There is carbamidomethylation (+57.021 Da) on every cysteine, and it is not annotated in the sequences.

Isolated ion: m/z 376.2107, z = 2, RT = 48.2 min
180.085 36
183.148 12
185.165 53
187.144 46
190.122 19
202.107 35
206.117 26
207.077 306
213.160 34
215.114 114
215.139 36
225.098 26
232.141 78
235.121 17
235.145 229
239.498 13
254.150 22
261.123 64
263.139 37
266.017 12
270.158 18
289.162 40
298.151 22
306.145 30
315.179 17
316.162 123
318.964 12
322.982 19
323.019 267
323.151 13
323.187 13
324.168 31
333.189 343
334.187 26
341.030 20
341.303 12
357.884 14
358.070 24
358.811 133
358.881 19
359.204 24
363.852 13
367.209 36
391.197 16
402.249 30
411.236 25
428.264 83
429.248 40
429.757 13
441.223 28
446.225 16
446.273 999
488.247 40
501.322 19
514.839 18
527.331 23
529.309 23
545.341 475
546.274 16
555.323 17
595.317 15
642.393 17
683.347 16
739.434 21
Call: SAFLTGR
Probability correct: 75%
Next best: anything else (confidence 25%)
Precursor neutral mass: 750.407 Da
Peak labels: {"232.14": "y2", "333.19": "y3", "446.27": "y4", "306.15": "b3", "215.11": "y2-NH3", "315.18": "y3-H2O", "316.16": "y3-NH3", "428.26": "y4-H2O", "429.25": "y4-NH3", "367.21": "precursor-H2O++", "187.14": "internal-LT-CO", "215.14": "internal-LT"}

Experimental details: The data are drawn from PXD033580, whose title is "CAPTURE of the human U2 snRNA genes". Source species: Homo sapiens. The sample: strain: HEK293 stably expressing dCas9BAP and BirA; material: crosslinked chromatin; treatment: no guide (dCas9 alone); extract: streptavidin pull-down of biotinylated dCas9 (CAPTURE). Digestion of the proteins employed trypsin. Mass spectrometer Q Exactive, fragmentation HCD.